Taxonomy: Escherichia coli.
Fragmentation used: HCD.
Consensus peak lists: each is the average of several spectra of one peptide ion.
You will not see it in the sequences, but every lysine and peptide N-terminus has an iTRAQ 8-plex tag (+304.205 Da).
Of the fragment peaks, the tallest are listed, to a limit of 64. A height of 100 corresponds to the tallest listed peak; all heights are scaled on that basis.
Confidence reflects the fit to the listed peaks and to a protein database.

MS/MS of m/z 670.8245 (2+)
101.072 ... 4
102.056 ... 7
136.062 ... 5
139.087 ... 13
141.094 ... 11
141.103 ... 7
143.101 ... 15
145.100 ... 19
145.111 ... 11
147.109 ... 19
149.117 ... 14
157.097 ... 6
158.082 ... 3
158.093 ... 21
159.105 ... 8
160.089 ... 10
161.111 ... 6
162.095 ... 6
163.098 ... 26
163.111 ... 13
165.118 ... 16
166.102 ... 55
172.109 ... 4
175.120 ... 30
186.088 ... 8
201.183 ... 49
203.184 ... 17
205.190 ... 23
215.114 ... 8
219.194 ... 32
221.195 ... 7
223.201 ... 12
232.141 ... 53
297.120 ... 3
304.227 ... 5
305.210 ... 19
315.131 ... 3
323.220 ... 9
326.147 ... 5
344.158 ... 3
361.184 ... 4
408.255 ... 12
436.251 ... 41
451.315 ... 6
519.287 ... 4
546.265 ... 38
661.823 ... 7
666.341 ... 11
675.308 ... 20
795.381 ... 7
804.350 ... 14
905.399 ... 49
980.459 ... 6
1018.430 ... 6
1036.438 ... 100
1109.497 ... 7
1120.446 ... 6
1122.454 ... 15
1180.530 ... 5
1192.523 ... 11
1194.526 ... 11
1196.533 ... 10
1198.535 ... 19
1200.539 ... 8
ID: MTEEGQEGR
Certainty: 99%
Formula: C46[13C]7H89N16[15N]O21S
Calculated mass: 1339.6345 Da
Intensity explained: 37%
Cleavages seen: 7 of 8
Residues whose order the peaks leave open: G5-Q6
Assigned peaks:
175.120  y1
232.141  y2
361.184  y3
546.265  y5
675.308  y6
804.350  y7
905.399  y8
436.251  b1
666.341  b3
795.381  b4
980.459  b6
1109.497  b7
158.093  y1-NH3
215.114  y2-NH3
344.158  y3-NH3
519.287  b2-H2O
408.255  a1
661.823  precursor-H2O++
297.120  internal EGQ-H2O
315.131  internal EGQ
101.072  immonium Q
102.056  immonium E
305.210  cleaved tag